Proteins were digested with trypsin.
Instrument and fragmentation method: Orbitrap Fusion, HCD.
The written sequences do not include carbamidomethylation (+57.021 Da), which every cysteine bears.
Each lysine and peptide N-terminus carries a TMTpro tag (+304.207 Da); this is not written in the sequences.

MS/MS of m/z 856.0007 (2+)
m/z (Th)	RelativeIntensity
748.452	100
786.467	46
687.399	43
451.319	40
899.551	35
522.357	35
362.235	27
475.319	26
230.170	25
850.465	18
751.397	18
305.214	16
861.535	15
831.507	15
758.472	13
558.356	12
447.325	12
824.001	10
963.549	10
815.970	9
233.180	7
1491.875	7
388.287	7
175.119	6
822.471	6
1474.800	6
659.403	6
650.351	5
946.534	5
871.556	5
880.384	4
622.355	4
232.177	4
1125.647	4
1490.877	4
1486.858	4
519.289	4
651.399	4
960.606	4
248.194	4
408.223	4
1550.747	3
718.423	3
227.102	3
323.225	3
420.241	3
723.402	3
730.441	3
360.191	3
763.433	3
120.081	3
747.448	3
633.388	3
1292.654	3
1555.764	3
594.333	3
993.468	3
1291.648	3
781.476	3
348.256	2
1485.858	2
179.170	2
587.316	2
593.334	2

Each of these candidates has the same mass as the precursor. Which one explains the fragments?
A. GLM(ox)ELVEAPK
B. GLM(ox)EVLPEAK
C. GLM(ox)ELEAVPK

B (GLM(ox)EVLPEAK).

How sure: 99%
Annotated peaks: 227.102 = int PE, 305.214 = whole tag, 362.235 = b1, 447.325 = a2, 451.319 = y1, 475.319 = b2, 522.357 = y2, 558.356 = b3-64, 622.355 = b3, 633.388 = y3-18, 651.399 = y3, 687.399 = b4-64, 723.402 = a4, 730.441 = y4-18, 748.452 = y4, 751.397 = b4, 786.467 = b5-64, 822.471 = a5, 824.001 = precursor-64^2, 850.465 = b5, 861.535 = y5, 899.551 = b6-64, 960.606 = y6, 963.549 = b6, 1125.647 = b8-64